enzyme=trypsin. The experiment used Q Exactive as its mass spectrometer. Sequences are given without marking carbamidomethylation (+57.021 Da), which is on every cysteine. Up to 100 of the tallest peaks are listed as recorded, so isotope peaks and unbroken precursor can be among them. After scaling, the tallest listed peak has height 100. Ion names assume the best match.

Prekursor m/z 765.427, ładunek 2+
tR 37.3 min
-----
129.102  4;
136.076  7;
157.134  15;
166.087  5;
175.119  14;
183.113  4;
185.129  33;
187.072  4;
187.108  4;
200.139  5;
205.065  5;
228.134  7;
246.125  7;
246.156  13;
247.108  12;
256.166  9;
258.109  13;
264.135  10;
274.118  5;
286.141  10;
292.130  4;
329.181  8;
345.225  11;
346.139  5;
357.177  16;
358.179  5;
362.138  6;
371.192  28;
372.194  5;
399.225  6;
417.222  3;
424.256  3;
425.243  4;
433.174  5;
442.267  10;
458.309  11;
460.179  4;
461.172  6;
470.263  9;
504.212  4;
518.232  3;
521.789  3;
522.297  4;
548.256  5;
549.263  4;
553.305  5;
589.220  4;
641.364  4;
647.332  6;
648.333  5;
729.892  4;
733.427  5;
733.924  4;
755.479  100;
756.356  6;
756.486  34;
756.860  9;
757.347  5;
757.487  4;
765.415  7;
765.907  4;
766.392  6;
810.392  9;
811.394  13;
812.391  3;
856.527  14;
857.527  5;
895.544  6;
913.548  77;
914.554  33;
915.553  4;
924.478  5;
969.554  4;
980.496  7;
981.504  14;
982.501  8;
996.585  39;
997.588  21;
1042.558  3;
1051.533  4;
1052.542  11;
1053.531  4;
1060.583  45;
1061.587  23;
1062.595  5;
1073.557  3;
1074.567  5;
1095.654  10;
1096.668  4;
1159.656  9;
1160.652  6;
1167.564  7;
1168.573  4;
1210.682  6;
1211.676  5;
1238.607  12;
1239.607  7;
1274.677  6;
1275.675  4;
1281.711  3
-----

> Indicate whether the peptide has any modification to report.
Yes. To report: oxidation on M6.

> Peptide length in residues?
Its length is 15 residues.

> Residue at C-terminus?
R = arginine.

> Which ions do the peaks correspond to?
ion	m/z
y1	175.119
y2	246.156
y3	345.225
y4	458.309
y7	755.479
y8	856.527
y9	913.548
y10	1060.583
y11	1159.656
y12	1274.677
b2	185.129
b3	256.166
b4	371.192
b5	470.263
y9-H2O	895.544
y10-CH4SO	996.585
y10-H2O++	521.789
y11-CH4SO	1095.654
y12-CH4SO	1210.682
y13-CH4SO	1281.711
a2	157.134
a5	442.267
precursor-CH4SO++	733.427
int(AD)	187.072
int(M[Oxidation]G)	205.065
int(AAD)	258.109
int(ADV)	286.141
int(AADV)	357.177
int(DVM[Oxidation])	362.138
int(TPTV)	399.225
int(ADVM[Oxidation])	433.174
int(AADV) M+1	358.179
b4 M+1	372.194
precursor-CH4SO++ M+1	733.924
y7 M+1	756.486
y7 M+2	757.487
y8 M+1	857.527
y9 M+1	914.554
y9 M+2	915.553
y10-CH4SO M+1	997.588
y10 M+1	1061.587
y10 M+2	1062.595
y11 M+1	1160.652
y12-CH4SO M+1	1211.676
y12 M+1	1275.675

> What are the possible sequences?
LAADVM[Oxidation]GTPTVLVAR
Confidence: 99%